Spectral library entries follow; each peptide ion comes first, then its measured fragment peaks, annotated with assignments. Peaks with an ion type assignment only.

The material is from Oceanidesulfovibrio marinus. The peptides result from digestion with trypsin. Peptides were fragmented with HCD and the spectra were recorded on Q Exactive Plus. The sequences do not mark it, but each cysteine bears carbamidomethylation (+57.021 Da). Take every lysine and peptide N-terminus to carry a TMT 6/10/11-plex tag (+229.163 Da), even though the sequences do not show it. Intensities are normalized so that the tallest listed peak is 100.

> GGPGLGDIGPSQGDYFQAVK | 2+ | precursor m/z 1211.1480
230.170 41 cleaved tag
259.196 2 a1
287.191 11 b1
316.217 3 a2
344.212 19 b2
376.275 81 y1
440.213 2 int(PGLGD)
475.343 26 y2
498.286 9 b4
546.381 29 y3
583.376 14 a5
611.371 27 b5
657.413 2 y4-NH3
668.393 10 b6
674.439 13 y4
783.419 100 b7
821.508 10 y5
868.508 2 a8
896.503 37 b8
953.525 21 b9
984.571 32 y6
1039.542 5 y18++
1040.042 8 y18++ isotope
1068.050 5 y19++
1099.598 3 y7
1137.609 4 b11
1156.620 13 y8
1202.140 18 precursor-H2O++
1265.671 8 b12
1284.678 4 y9
1322.685 2 b13
1437.716 19 b14
1468.761 11 y11
1525.784 23 y12
1600.772 4 b15
1638.867 23 y13
1747.843 4 b16
1753.896 2 y14
1810.914 6 y15
1875.907 5 b17
1946.940 4 b18
2046.011 7 b19
Certainty: confident, 99%

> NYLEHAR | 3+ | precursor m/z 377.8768
102.055 23 imm E
110.071 88 imm H
112.087 11 imm R-NH3
136.075 66 imm Y
158.092 21 y1-NH3
175.119 74 y1
192.111 27 y3++
230.170 100 cleaved tag
246.156 36 y2
247.626 7 y4-H2O++
249.097 7 int(EH-H2O)
267.109 7 int(EH)
344.212 60 b1
383.214 60 y3
479.282 32 a2
494.244 19 y4-H2O
507.276 100 b2
512.256 49 y4
620.359 20 b3
625.339 8 y5
749.399 13 b4
Certainty: confident, 99%

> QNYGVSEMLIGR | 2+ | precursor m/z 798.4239
102.055 8 imm E
104.053 26 imm M
112.087 11 imm R-NH3
157.108 8 y1-H2O
158.092 20 y1-NH3
175.119 69 y1
199.071 9 int(SE-H2O)
215.114 21 y2-NH3
217.082 9 int(SE)
230.170 100 cleaved tag
232.140 36 y2
328.198 19 y3-NH3
330.233 35 a1
345.224 14 y3
358.228 92 b1
444.277 8 a2
458.308 11 y4
472.271 51 b2
589.349 51 y5
607.340 25 a3
635.334 31 b3
692.356 21 b4
789.419 29 precursor-H2O++
789.912 94 precursor-NH3++
805.425 19 y7
878.457 11 b6
904.491 7 y8
961.514 41 y9
1007.499 70 b7
1124.575 26 y10
1138.540 41 b8
1238.619 57 y11
1251.623 38 b9
1364.710 9 b10
Certainty: confident, 99%